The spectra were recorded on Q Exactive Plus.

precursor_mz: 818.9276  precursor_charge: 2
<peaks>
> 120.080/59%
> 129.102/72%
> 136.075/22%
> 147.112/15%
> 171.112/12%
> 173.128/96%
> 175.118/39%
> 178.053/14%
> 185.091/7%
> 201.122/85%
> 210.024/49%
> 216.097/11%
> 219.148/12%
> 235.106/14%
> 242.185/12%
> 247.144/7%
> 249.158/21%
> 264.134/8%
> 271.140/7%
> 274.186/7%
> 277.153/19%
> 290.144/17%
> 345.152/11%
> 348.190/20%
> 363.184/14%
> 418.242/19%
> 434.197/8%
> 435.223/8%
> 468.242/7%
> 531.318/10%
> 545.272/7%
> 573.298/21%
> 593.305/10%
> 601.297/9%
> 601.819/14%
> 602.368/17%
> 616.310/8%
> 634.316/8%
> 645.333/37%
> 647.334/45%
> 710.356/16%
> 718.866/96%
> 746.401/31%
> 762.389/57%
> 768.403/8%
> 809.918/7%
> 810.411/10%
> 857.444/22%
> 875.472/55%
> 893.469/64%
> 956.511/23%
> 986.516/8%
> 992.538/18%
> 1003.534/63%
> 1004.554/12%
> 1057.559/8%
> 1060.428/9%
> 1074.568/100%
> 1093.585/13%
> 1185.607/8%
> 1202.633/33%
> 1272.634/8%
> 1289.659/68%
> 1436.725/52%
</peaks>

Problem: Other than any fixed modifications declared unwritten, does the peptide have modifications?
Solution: Yes. What should be reported: carbamidomethylation on C9.

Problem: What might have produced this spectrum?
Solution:
- TVFSQAQLC[+57.0215]ALKDR (prob. 0.99)

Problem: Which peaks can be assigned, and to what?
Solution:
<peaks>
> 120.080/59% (imm F)
> 129.102/72% (unknown)
> 136.075/22% (unknown)
> 147.112/15% (unknown)
> 171.112/12% (unknown)
> 173.128/96% (a2)
> 175.118/39% (y1)
> 178.053/14% (unknown)
> 185.091/7% (unknown)
> 201.122/85% (b2)
> 210.024/49% (unknown)
> 216.097/11% (internal-SQ)
> 219.148/12% (internal-VF-CO)
> 235.106/14% (internal-FS)
> 242.185/12% (internal-LK)
> 247.144/7% (internal-VF)
> 249.158/21% (unknown)
> 264.134/8% (unknown)
> 271.140/7% (unknown)
> 274.186/7% (unknown)
> 277.153/19% (unknown)
> 290.144/17% (y2)
> 345.152/11% (internal-LC[+57.0215]A)
> 348.190/20% (b3)
> 363.184/14% (unknown)
> 418.242/19% (y3)
> 434.197/8% (internal-FSQA)
> 435.223/8% (b4)
> 468.242/7% (unknown)
> 531.318/10% (y4)
> 545.272/7% (b5-H2O)
> 573.298/21% (unknown)
> 593.305/10% (y10-NH3(2+))
> 601.297/9% (unknown)
> 601.819/14% (y10(2+))
> 602.368/17% (y5)
> 616.310/8% (b6-H2O)
> 634.316/8% (b6)
> 645.333/37% (y11(2+))
> 647.334/45% (unknown)
> 710.356/16% (y12-NH3(2+))
> 718.866/96% (y12(2+))
> 746.401/31% (unknown)
> 762.389/57% (unknown)
> 768.403/8% (y13(2+))
> 809.918/7% (precursor-H2O(2+))
> 810.411/10% (precursor-NH3(2+))
> 857.444/22% (b8-H2O)
> 875.472/55% (unknown)
> 893.469/64% (unknown)
> 956.511/23% (unknown)
> 986.516/8% (y8-NH3)
> 992.538/18% (unknown)
> 1003.534/63% (y8)
> 1004.554/12% (unknown)
> 1057.559/8% (unknown)
> 1060.428/9% (unknown)
> 1074.568/100% (y9)
> 1093.585/13% (unknown)
> 1185.607/8% (y10-NH3)
> 1202.633/33% (y10)
> 1272.634/8% (y11-NH3)
> 1289.659/68% (y11)
> 1436.725/52% (y12)
</peaks>

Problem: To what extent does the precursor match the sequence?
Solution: The calculated m/z comes out at 818.9274, for an error of +0.2 ppm.

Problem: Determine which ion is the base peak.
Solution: Assignment for m/z 1074.568: y9, i.e. the last 9 residues (AQLCALKDR), charge 1+.